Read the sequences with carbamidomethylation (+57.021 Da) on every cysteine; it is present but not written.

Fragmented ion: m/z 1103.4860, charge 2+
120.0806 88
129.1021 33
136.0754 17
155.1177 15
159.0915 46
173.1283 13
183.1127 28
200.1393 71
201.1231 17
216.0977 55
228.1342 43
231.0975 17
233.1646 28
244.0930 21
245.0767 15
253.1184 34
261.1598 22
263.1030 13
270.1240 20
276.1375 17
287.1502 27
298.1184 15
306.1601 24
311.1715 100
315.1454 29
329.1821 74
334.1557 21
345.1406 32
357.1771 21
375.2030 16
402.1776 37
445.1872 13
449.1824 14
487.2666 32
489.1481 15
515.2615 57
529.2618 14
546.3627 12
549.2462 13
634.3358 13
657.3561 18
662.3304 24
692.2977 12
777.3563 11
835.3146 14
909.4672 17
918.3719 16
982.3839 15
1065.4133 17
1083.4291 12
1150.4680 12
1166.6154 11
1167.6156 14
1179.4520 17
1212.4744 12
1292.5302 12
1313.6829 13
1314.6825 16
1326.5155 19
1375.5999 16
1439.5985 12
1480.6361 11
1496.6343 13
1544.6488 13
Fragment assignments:
b3-18: 311.1715
immonium F: 120.0806
b3: 329.1821
b4: 515.2615
immonium W: 159.0915
internal SQW: 402.1776
y2: 253.1184
a4: 487.2666
internal TEN: 345.1406
b2-18: 183.1127
b5: 662.3304
internal ENL: 357.1771
y8: 909.4672
b2: 201.1231
internal NLF: 375.2030
internal DEDE: 489.1481
internal WFD: 449.1824
a2: 173.1283
b12: 1496.6343
y13: 1544.6488
a5: 634.3358
internal SQWF: 549.2462
b9: 1150.4680
b6: 777.3563
y13-64: 1480.6361
Best candidate: LSQWFDEDEM(ox)KATENLFS
How sure: 0.99
Calculated monoisotopic mass: 2204.9572 Da | Error: +0.1 ppm | Matched intensity: 49% | Cleavages seen: 9 of 17 | Residues whose order the peaks leave open: L1-S2, E7-E9, K11-A12, T13-L16, F17-S18

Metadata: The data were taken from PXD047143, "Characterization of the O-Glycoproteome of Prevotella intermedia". Taxon: Prevotella intermedia ATCC 25611 = DSM 20706. The digestion used trypsin. Measurements were performed with Orbitrap Fusion Lumos as the instrument.